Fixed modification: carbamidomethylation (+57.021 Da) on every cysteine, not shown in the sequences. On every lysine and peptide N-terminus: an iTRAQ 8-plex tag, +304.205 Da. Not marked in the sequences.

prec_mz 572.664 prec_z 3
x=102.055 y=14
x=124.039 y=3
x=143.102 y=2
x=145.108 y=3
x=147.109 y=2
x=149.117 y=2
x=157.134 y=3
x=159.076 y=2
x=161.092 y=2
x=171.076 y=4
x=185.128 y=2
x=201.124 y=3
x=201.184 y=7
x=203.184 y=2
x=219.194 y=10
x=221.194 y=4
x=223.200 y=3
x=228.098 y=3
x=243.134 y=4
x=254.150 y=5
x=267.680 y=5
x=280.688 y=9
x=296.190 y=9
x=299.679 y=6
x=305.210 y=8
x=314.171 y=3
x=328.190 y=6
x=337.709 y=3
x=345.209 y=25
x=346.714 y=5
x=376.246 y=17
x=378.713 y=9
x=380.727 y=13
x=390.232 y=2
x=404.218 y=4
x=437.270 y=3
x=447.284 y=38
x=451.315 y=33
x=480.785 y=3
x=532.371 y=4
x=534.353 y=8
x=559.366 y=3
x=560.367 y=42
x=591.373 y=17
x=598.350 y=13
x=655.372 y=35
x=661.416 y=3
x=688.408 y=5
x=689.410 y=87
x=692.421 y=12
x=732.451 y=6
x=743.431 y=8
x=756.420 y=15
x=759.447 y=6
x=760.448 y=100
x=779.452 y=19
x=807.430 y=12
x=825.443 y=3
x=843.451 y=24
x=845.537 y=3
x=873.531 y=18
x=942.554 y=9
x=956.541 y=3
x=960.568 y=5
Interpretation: AALEALSTGM[+15.9949]K 99%
Calculated mass: 1714.9749 Da | Explained intensity: 80% | Backbone bonds with an ion: 10 of 10 | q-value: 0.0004 | Taxon: Phaeodactylum tricornutum | Observed mass: 1714.970 Da
Peak labels:
imm(E) 102.055
AL-CO internal 157.134
TG internal 159.076
AL internal 185.128
LS internal 201.124
LE internal 243.134
y2-CH4SO²⁺ 267.680
y3-CH4SO²⁺ 296.190
y2²⁺ 299.679
cleaved tag 305.210
ALE internal 314.171
y3²⁺ 328.190
y4-CH4SO²⁺ 346.714
b1 376.246
y4²⁺ 378.713
b2 447.284
y1 451.315
a3 532.371
y2-CH4SO 534.353
b3 560.367
y3-CH4SO 591.373
y2 598.350
y3 655.372
a4 661.416
b4 689.410
y4-CH4SO 692.421
a5 732.451
y4 756.420
b5 760.448
y5-CH4SO 779.452
y5-H2O 825.443
y5 843.451
a6 845.537
b6 873.531
b7-H2O 942.554
y6 956.541
b7 960.568

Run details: Taxon: Phaeodactylum tricornutum. Sample details: material: cells. Proteolysis: trypsin. What were the spectra measured on? LTQ Orbitrap Velos.